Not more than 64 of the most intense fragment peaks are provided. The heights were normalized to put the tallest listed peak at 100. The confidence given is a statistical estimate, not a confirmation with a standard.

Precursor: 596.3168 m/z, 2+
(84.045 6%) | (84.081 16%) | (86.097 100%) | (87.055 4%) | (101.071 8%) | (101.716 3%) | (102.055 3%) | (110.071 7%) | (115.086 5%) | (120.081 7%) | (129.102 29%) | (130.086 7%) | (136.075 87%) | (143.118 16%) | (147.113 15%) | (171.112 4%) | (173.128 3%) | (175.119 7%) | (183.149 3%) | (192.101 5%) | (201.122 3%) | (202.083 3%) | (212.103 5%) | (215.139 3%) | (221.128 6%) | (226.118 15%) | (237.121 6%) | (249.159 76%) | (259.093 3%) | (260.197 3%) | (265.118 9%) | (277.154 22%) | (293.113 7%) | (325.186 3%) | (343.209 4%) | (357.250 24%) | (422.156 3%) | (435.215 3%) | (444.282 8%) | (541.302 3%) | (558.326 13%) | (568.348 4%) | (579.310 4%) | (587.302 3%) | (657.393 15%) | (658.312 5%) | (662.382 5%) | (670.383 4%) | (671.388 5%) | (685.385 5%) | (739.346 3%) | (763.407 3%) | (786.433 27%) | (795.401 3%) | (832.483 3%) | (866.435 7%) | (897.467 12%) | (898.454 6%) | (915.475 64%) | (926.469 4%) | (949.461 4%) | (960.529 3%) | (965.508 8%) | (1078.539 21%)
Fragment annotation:
147.113	y1 +K
260.197	y2 +L
357.250	y3 +P
444.282	y4 +S
558.326	y5 +N
657.393	y6 +V
786.433	y7 +E
915.475	y8 +E
1078.539	y9 +Y
277.154	b2 +IY
129.102	y1-H2O
130.086	y1-NH3
541.302	y5-NH3
897.467	y8-H2O
898.454	y8-NH3
249.159	a2
202.083	internal NS
259.093	internal EE
265.118	internal YE-CO
293.113	internal YE
422.156	internal YEE
84.045	immonium E-H2O
84.081	immonium K-NH3
86.097	immonium L/I
87.055	immonium N
102.055	immonium E
136.075	immonium Y
Proposed peptide: IYEEVNSPLK, probability 0.99
Matched intensity: 76%; Measured neutral mass: 1190.619 Da

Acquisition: The material is from Maribacter sp. MAR_2009_72. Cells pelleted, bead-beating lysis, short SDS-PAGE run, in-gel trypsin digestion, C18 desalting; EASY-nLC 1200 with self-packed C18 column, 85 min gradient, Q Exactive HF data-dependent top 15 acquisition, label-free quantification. Sample details: strain: MAR_2009_72 (DSM 29384); material: cells; medium: HaHa_100V with 0.3 g/L casamino acids; treatment: galactose; dose: 2 g/L; time: harvest at OD600 0.25. Cleavage enzyme: trypsin. The measurements used Q Exactive HF as the mass spectrometer and HCD for fragmentation.